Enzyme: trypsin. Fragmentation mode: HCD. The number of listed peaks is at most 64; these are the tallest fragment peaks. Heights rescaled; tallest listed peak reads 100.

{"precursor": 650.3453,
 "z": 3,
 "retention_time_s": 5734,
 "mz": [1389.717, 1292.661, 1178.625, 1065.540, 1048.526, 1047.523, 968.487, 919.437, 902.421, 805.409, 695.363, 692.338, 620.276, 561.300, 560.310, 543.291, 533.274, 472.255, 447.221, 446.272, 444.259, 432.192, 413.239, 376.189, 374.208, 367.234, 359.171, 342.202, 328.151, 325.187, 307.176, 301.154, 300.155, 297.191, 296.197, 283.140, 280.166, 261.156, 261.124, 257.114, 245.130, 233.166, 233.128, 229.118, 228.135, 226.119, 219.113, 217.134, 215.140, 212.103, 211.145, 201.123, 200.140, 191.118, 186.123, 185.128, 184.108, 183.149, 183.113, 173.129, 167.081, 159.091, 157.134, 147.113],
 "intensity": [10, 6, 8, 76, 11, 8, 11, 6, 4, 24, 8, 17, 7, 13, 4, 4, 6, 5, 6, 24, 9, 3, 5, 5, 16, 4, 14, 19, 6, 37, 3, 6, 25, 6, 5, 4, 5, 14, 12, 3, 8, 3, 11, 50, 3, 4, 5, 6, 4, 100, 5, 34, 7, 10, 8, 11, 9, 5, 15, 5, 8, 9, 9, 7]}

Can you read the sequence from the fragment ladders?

Precursor m/z 650.3453, charge 3+, neutral mass 1948.014 Da.

The y series goes from the C-terminus, and its starting value is water plus a proton (19.018):
y1 147.113: +128.095 = K
y2 261.156: +114.043 = N
y4 446.272: +185.116 = possibly G + K
y5 561.300: +115.028 = D
y6 692.338: +131.038 = M
y8 968.487: +276.149 = possibly L/I + Y
y9 1065.540: +97.053 = P
y10 1178.625: +113.085 = L/I
y11 1292.661: +114.036 = N
y12 1389.717: +97.056 = P
Whole peptide (MH+) minus the last y ion: 559.30 = unidentified residues

We read the b series from the N-terminus, starting from a proton (1.007):
b2 229.118: +228.111 = possibly D + L/I, or E + V, or M + P
b3 342.202: +113.084 = L/I
b4 413.239: +71.037 = A
b5 560.310: +147.071 = F

From these steps alone: <228.111>LAFPNLP<276.149>MD<185.116>NK. Read L as L or I.

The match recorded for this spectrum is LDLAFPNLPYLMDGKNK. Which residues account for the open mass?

Gap 228.111 -> LD (228.111)
Gap 276.149 -> YL (276.147)
Gap 185.116 -> GK (185.116)
Total: 1948.013 Da calculated, 1948.014 Da from the precursor.

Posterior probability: 0.99
Interpreted peaks:
m/z 147.113: y1
m/z 157.134: internal LA-CO
m/z 183.149: internal LP-CO
m/z 184.108: internal PN-CO
m/z 185.128: internal LA
m/z 186.123: internal GK
m/z 191.118: internal AF-CO
m/z 200.140: internal NL-CO
m/z 201.123: a2
m/z 211.145: internal LP
m/z 212.103: internal PN
m/z 217.134: internal FP-CO
m/z 219.113: internal AF
m/z 228.135: internal NL
m/z 229.118: b2
m/z 233.128: internal PY-CO
m/z 245.130: internal FP
m/z 261.124: internal PY
m/z 261.156: y2
m/z 300.155: internal DLA
m/z 325.187: internal PNL
m/z 342.202: b3
m/z 359.171: internal FPN
m/z 374.208: internal LPY
m/z 413.239: b4
m/z 432.192: internal MDGK
m/z 446.272: y4
m/z 447.221: internal DLAF
m/z 472.255: internal FPNL
m/z 533.274: y9++
m/z 543.291: y5-H2O
m/z 560.310: b5
m/z 561.300: y5
m/z 620.276: internal PYLMD
m/z 692.338: y6
m/z 695.363: y12++
m/z 968.487: y8
m/z 1047.523: y9-H2O
m/z 1048.526: y9-H2O isotope
m/z 1065.540: y9
m/z 1178.625: y10
m/z 1292.661: y11
m/z 1389.717: y12